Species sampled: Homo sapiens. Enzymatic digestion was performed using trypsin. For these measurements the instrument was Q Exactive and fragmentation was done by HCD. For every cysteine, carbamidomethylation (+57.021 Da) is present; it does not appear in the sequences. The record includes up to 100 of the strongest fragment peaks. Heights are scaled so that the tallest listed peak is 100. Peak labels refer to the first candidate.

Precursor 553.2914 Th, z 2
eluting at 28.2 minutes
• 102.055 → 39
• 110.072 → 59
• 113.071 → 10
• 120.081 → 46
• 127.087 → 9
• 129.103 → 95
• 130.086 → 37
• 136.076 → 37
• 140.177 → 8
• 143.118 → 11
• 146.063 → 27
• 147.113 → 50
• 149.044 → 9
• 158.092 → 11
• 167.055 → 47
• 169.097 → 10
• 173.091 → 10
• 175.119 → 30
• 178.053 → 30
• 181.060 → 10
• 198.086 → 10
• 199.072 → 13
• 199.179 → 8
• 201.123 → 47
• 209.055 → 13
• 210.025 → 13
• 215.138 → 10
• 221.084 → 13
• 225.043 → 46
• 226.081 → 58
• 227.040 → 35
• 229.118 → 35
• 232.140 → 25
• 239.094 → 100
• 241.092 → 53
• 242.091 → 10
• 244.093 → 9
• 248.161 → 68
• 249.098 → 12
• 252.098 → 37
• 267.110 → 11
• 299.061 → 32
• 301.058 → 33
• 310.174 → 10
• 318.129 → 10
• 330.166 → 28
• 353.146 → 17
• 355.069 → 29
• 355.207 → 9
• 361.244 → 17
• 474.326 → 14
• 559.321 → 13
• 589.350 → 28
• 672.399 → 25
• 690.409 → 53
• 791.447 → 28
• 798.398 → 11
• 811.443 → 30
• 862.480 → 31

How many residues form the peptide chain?
Peptide length = 10 residues.

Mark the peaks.
147.11  y1
248.16  y2
361.24  y3
474.33  y4
589.35  y5
690.41  y6
791.45  y7
862.48  y8
244.09  b2
129.10  y1-H2O
130.09  y1-NH3
672.40  y6-H2O
226.08  b2-H2O
102.06  a1
318.13  int TTD
330.17  int TDL

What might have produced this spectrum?
  ENATTDLLTK (confidence 99%)

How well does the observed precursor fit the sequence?
By calculation the m/z is 553.2904, which means an error of +1.8 ppm.

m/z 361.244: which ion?
m/z: 361.244 | Ion: y3 | Description: the last 3 residues (LTK), charge 1+

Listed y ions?
y1, y2, y3, y4, y5, y6, y7 and y8.